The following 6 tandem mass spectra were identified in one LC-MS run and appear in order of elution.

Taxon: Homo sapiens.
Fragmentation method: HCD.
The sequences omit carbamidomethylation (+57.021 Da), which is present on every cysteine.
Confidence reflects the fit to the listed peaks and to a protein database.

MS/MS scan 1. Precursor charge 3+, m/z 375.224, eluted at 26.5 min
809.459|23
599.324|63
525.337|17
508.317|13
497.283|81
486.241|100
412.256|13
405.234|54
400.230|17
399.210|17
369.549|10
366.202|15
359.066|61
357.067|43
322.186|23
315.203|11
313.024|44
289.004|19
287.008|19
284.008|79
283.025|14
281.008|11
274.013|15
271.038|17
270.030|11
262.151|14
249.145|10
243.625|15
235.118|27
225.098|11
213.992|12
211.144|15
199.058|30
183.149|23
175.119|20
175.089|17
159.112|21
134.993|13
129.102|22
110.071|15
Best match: KSVPIISHSR
Estimated confidence: high, 99%
Alternatives: none close
Cleavages seen: 7 of 9; Protein: Ephexin-1 (NGEF, Q8N5V2); Stretches of unproven order: K1-V3
Assignments: y1 = 175.119; y2 = 262.151; y3 = 399.210; y4 = 486.241; y4^2 = 243.625; y5 = 599.324; y7 = 809.459; y7^2 = 405.234; b3 = 315.203; b4 = 412.256; b5 = 525.337; b5-NH3 = 508.317; precursor-NH3^3 = 369.549; immonium H = 110.071

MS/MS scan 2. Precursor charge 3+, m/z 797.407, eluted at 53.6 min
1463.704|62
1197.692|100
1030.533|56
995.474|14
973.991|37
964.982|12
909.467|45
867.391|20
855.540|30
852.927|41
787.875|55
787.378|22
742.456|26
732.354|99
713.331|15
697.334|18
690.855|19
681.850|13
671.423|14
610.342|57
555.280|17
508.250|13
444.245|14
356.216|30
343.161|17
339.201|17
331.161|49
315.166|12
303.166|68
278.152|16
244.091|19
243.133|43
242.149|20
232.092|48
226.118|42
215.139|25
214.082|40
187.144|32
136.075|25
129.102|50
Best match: SSGVLEILQPEEIKLQEAMFE
Estimated confidence: fairly high, 90%
Alternatives: none close
Cleavages seen: 7 of 20; Protein: Ephexin-1 (NGEF, Q8N5V2); Stretches of unproven order: S1-G3, L8-Q9, P10-K14, L15-E21
Assignments: y7 = 867.391; y12 = 1463.704; y12^2 = 732.354; y14^2 = 852.927; y15^2 = 909.467; y16^2 = 973.991; y17^2 = 1030.533; b3 = 232.092; b4 = 331.161; b5 = 444.245; y13-H2O^2 = 787.378; y13-NH3^2 = 787.875; y16-H2O^2 = 964.982; b3-H2O = 214.082; b6-H2O = 555.280; a4 = 303.166; internal LE-CO = 215.139; internal QP = 226.118; internal LQ = 242.149; internal LE = 243.133; internal LQP = 339.201; internal LEI = 356.216

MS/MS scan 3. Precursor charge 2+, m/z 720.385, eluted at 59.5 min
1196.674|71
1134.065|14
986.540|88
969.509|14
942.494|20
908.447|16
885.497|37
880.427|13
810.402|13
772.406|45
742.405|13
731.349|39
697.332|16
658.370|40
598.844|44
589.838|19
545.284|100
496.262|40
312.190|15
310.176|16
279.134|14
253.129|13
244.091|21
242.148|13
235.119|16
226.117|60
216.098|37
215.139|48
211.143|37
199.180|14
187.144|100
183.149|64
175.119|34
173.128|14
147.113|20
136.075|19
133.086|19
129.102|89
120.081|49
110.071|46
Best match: NEPLTLNIPWSR
Estimated confidence: high, 99%
Alternatives: none close
Cleavages seen: 7 of 11; Protein: Ephexin-1 (NGEF, Q8N5V2); Stretches of unproven order: N1-E2, P3-L4, P9-S11
Assignments: y1 = 175.119; y4 = 545.284; y5 = 658.370; y6 = 772.406; y7 = 885.497; y8 = 986.540; y10 = 1196.674; y10^2 = 598.844; b2 = 244.091; y8-NH3 = 969.509; y10-H2O^2 = 589.838; a2 = 216.098; internal PLT = 312.190

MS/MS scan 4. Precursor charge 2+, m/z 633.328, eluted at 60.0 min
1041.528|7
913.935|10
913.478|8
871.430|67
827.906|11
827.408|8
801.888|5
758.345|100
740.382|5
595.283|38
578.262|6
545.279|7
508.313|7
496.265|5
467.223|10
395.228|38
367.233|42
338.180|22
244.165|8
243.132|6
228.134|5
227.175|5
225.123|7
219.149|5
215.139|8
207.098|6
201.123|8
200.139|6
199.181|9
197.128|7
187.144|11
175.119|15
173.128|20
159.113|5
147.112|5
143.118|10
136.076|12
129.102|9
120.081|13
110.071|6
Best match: (-17.03)-QIGLLYQEYR
Estimated confidence: high, 99%
Alternatives: none close
Cleavages seen: 7 of 9; Protein: Ephexin-1 (NGEF, Q8N5V2); Stretches of unproven order: Q1-I2, G3-L4
Assignments: y1 = 175.119; y2 = 338.180; y3 = 467.223; y4 = 595.283; y5 = 758.345; y6 = 871.430; y8 = 1041.528; b2 = 225.123; b4 = 395.228; b5 = 508.313; a2 = 197.128; a4 = 367.233; internal LL-CO = 199.181; internal LL = 227.175; immonium Y = 136.076

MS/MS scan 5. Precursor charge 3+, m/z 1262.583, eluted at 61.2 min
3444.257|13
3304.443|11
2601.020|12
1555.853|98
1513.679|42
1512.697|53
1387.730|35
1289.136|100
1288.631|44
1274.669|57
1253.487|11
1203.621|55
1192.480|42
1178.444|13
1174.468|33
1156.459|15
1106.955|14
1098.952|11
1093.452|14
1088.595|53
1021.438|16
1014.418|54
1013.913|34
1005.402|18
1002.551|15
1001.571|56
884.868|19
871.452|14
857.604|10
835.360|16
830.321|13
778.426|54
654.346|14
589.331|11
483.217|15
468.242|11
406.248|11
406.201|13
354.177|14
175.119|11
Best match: PGAQEMSESSSTPGNGATPEEWPALADSPTTLTEALR
Estimated confidence: fairly high, 90%
Alternatives: none close
Cleavages seen: 13 of 36; Protein: Ephexin-1 (NGEF, Q8N5V2); Stretches of unproven order: P1-Q4, M6-E8, S9-T12, P13-E21, P23-A24, P29-L32, T33-L36
Assignments: y1 = 175.119; y5 = 589.331; y9 = 1001.571; y10 = 1088.595; y11 = 1203.621; y12 = 1274.669; y13 = 1387.730; y15 = 1555.853; y15^2 = 778.426; y16^2 = 871.452; b4 = 354.177; b5 = 483.217; b8 = 830.321; b12 = 1192.480; y25-H2O^2 = 1288.631; y25-NH3^2 = 1289.136; b12-H2O = 1174.468; internal PALAD = 468.242

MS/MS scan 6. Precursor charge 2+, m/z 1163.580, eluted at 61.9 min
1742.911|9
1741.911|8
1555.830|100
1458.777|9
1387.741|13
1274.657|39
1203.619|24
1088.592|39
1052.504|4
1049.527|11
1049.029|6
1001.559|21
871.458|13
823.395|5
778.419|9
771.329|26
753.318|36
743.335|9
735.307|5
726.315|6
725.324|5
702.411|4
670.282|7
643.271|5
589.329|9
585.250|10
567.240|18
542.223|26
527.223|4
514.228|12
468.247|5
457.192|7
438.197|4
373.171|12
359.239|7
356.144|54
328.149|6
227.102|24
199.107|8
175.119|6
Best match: GATPEEWPALADSPTTLTEALR
Estimated confidence: high, 99%
Alternatives: none close
Cleavages seen: 13 of 21; Protein: Ephexin-1 (NGEF, Q8N5V2); Stretches of unproven order: G1-T3, P4-E6, P14-T16, T18-E19, A20-L21
Assignments: y1 = 175.119; y3 = 359.239; y5 = 589.329; y6 = 702.411; y9 = 1001.559; y10 = 1088.592; y11 = 1203.619; y12 = 1274.657; y13 = 1387.741; y14 = 1458.777; y15 = 1555.830; y15^2 = 778.419; y16 = 1741.911; y16^2 = 871.458; y19^2 = 1049.029; b6 = 585.250; b7 = 771.329; b10 = 1052.504; b5-H2O = 438.197; b6-H2O = 567.240; b7-H2O = 753.318; a7 = 743.335; internal TP = 199.107; internal PE = 227.102; internal TPE = 328.149; internal PEE = 356.144; internal TPEE = 457.192; internal PALAD = 468.247; internal PEEW = 542.223; y19^2 M+1 = 1049.527; y16 M+1 = 1742.911